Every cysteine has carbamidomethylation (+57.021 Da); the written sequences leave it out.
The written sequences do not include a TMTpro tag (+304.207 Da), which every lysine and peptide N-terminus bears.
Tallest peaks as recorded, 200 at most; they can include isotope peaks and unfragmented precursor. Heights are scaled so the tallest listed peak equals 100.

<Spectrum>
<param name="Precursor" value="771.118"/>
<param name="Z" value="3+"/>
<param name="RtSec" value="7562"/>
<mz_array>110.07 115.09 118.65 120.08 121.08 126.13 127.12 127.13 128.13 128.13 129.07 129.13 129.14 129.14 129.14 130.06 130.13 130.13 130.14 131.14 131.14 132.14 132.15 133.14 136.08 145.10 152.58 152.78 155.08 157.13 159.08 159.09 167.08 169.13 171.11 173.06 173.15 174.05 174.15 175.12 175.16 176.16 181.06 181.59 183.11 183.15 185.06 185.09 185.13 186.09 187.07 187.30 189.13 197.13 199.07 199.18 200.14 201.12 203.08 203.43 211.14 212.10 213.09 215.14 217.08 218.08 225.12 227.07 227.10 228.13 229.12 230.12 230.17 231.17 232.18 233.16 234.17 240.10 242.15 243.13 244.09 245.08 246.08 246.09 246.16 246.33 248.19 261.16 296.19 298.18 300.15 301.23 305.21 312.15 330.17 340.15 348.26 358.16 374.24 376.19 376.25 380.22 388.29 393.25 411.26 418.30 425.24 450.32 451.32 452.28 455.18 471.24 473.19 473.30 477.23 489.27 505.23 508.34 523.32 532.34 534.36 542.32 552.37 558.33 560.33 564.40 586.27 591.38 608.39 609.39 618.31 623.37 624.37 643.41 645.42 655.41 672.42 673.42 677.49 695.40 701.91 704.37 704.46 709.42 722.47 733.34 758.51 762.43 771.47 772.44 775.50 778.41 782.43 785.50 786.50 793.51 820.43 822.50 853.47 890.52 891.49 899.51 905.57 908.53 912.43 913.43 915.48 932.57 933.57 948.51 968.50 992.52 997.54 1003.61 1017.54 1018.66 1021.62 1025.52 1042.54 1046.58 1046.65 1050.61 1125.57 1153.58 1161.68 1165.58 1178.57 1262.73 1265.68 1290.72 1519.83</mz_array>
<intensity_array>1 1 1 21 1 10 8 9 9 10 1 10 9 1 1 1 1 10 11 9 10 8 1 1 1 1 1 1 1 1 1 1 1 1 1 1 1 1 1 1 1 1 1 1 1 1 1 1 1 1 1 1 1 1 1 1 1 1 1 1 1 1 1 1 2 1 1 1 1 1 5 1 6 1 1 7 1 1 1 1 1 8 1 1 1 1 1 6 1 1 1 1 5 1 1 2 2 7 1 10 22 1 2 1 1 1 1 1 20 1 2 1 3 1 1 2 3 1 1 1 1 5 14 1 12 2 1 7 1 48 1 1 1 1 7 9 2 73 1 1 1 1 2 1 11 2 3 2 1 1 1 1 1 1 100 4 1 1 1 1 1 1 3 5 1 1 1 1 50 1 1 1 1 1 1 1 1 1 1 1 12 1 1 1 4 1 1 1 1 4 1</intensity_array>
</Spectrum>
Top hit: APSIIFIDELDAIGTK
Probability: 0.99
Modified residues: only the fixed ones
Molecular formula: C94[13C]14H177N19[15N]4O31
Bond coverage: 15 of 15
Source protein: 26S proteasome regulatory subunit 6A (Psmc3, O88685)
Residues: 282-297
Precursor neutral mass: 2310.332 Da
Residues whose order the peaks leave open: none
Ion assignments:
y1: 451.32
y2: 552.37
y3: 609.39
y4: 722.47
y5: 793.51
y6: 908.53
y7: 1021.62
y9: 1265.68
b1: 376.25
b2: 473.30
b3: 560.33
b4: 673.42
b5: 786.50
b6: 933.57
b7: 1046.65
b8: 1161.68
b9: 1290.72
y2-H2O: 534.36
y3-H2O: 591.38
y3-H2O(2+): 296.19
y4-H2O: 704.46
y5-H2O: 775.50
y6-H2O: 890.52
y7-H2O: 1003.61
b3-H2O: 542.32
b4-H2O: 655.41
a1: 348.26
a3: 532.34
a4: 645.42
a5: 758.51
a6: 905.57
a7: 1018.66
a9: 1262.73
internal AI-CO: 157.13
internal GT: 159.08
internal PS-H2O: 167.08
internal IG: 171.11
internal SI-H2O: 183.11
internal PS: 185.09
internal AI: 185.13
internal DA: 187.07
internal SI: 201.12
internal EL-CO: 215.14
internal DE-CO: 217.08
internal EL-H2O: 225.12
internal DE-H2O: 227.07
internal ID: 229.12
internal IF-CO: 233.16
internal AIG: 242.15
internal EL: 243.13
internal DE: 245.08
internal IF: 261.16
internal PSI: 298.18
internal LDA: 300.15
internal IDE-H2O: 340.15
internal IDE: 358.16
internal IIF: 374.24
internal FID: 376.19
internal PSII: 411.26
internal IDEL: 471.24
internal DELD: 473.19
internal IFID: 489.27
internal FIDE: 505.23
internal PSIIF: 558.33
imm(F): 120.08
intact tag: 305.21
reporter ion: 126.13
reporter ion: 127.12
reporter ion: 127.13
reporter ion: 128.13
reporter ion: 128.13
reporter ion: 129.13
reporter ion: 129.14
reporter ion: 129.14
reporter ion: 129.14
reporter ion: 130.13
reporter ion: 130.13
reporter ion: 130.14
reporter ion: 131.14
reporter ion: 131.14
reporter ion: 132.14
reporter ion: 132.15
reporter ion: 133.14
imm(F) isotope: 121.08
internal DE-CO isotope: 218.08
internal ID isotope: 230.12
internal IF-CO isotope: 234.17
internal DE isotope: 246.08

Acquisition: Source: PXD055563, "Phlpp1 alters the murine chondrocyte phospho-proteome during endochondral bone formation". Sample: Mus musculus. Conditions of this sample: material: chondrocytes; extract: total protein (unenriched); fraction: 09. Peptides were produced with trypsin as the protease. MS instrument: Orbitrap Fusion Lumos.